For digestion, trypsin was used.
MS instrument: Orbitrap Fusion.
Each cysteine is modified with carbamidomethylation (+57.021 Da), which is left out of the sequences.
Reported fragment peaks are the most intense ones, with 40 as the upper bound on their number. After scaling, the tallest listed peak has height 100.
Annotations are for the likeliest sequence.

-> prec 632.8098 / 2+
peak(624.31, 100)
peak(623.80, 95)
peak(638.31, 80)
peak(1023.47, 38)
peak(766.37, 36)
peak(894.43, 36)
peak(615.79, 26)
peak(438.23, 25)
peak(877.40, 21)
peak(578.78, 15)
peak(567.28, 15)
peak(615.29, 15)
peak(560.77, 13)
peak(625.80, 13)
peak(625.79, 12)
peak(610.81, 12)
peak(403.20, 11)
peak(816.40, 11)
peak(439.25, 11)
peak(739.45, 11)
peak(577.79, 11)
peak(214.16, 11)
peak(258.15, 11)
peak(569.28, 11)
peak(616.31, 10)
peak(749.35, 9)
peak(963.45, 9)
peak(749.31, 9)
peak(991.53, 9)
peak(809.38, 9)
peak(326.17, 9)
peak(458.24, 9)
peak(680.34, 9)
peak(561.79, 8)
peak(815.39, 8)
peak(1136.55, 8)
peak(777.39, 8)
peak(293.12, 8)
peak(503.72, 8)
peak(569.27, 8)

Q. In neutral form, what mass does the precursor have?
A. Take the m/z, subtract 1.00728, multiply what remains by 2, and you get 1263.605 Da.

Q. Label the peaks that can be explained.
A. {"y3": 438.23, "y5": 638.31, "y6": 766.37, "y7": 894.43, "y8": 1023.47, "y9": 1136.55, "y2-NH3": 258.15, "y6-NH3": 749.35, "y7-NH3": 877.40, "y8-NH3^2+": 503.72, "b6-H2O": 680.34, "b7-H2O": 809.38, "a2": 214.16, "precursor-H2O^2+": 623.80, "precursor-H2O^2+ 13C": 624.31}

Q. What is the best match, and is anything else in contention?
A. QLEQQAEYQK, probability 99%